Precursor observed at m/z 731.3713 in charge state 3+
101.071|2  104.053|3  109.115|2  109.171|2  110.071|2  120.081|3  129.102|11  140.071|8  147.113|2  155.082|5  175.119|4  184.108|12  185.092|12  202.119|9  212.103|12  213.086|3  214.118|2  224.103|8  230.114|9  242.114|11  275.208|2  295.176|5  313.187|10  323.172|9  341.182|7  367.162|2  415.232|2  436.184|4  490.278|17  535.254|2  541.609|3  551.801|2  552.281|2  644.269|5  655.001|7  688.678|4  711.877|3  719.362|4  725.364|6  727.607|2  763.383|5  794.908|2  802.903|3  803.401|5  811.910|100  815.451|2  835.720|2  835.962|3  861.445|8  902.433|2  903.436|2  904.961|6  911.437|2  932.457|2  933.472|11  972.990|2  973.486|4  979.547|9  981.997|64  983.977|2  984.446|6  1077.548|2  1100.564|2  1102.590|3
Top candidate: QTPGSVPCGTAVDFPRYQLR - highly likely, 90%
PTMs: none
Monoisotopic mass: 2191.0844 Da
Bonds covered: 10 of 19
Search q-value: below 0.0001
Taxon: Akkermansia muciniphila
Interpreted peaks: y1 175.119 | y7 979.547 | y7++ 490.278 | y12++ 711.877 | y13++ 763.383 | y14++ 811.910 | y15++ 861.445 | y16++ 904.961 | y17++ 933.472 | y18++ 981.997 | y18+++ 655.001 | y19+++ 688.678 | b2 230.114 | y6-NH3 815.451 | y8-NH3 1077.548 | y14-H2O++ 802.903 | y14-NH3++ 803.401 | y18-H2O++ 972.990 | y18-NH3++ 973.486 | b2-H2O 212.103 | b2-NH3 213.086 | b4-NH3 367.162 | b6-H2O 552.281 | a1 101.071 | a2 202.119 | precursor-H2O+++ 725.364 | int PG 155.082 | int PGS-H2O 224.103 | int PGS 242.114 | int PGSV 341.182 | F immonium 120.081

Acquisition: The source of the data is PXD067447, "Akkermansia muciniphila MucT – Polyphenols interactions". Species of origin: Akkermansia muciniphila ATCC BAA-835. Experimental condition: strain: MucT (ATCC BAA-835); material: cells; medium: basal medium; treatment: vehicle control; time: 21 h. Protein digestion was performed with trypsin. Instrument and fragmentation method: Orbitrap Exploris 480, HCD.